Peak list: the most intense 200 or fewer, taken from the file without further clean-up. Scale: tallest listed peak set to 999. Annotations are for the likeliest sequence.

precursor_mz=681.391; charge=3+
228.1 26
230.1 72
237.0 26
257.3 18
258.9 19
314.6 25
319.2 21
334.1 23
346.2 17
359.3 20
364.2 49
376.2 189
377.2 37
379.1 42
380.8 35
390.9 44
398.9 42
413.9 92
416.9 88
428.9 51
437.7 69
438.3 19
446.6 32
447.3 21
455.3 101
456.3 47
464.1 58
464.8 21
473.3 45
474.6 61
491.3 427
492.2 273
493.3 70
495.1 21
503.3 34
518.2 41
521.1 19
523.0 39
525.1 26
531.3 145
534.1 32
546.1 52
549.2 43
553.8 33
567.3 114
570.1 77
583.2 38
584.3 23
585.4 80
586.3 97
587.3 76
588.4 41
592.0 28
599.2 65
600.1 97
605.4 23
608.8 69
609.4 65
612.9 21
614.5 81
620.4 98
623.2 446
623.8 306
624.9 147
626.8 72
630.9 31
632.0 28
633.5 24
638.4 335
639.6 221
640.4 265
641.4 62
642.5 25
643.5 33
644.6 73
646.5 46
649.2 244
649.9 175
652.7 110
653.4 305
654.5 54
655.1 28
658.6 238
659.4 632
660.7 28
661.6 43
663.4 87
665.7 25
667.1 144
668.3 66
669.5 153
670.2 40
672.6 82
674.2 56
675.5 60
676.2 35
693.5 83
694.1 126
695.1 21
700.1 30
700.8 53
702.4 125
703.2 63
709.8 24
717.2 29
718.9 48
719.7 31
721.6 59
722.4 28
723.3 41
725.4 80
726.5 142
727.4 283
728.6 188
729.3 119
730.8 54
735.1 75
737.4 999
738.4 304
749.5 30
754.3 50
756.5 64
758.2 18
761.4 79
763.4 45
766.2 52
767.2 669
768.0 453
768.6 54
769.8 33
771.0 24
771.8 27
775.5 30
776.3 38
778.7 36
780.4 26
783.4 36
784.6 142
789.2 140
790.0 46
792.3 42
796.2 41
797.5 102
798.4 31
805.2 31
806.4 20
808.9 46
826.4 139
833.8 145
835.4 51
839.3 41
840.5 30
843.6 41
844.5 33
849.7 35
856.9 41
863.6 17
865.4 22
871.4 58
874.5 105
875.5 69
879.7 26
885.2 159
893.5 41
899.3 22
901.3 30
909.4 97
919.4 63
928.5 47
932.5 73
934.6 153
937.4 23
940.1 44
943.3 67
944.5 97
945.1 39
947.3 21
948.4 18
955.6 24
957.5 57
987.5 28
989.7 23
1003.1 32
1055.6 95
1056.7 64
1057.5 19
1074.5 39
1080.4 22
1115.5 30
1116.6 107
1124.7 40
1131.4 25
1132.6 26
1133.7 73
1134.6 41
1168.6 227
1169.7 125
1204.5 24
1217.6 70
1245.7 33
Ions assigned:
640.4  y6
737.4  y7 +P
874.5  y8 +H
658.6  y12(2+)
531.3  b3 +(tmt)-DGE
727.4  b5 +PV
826.4  b6 +V
1055.6  b8 +TQ
1168.6  b9 +L
653.4  b10(2+) +H
885.2  b15(2+)
934.6  b16(2+) +V
909.4  b7-H2O
641.4  y6 M+1
738.4  y7 M+1
875.5  y8 M+1
1056.7  b8 M+1
1169.7  b9 M+1
Possible identities: {"(tmt)-DGEPVVTQLHPGPIVVR": "high"}
Matched intensity: 23% | Backbone bonds with an ion: 9 of 16 | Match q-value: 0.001 | Protein: Autophagy-related protein 2 homolog A (ATG2A, Q2TAZ0) | Protein's organism: Homo sapiens | Precursor neutral mass: 2041.151 Da

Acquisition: Derived from Homo sapiens. Sample details: fraction: 18. Protease used: trypsin. MS/MS on Orbitrap Fusion Lumos, fragmentation by CID. Fragment tolerance: 0.5 m/z.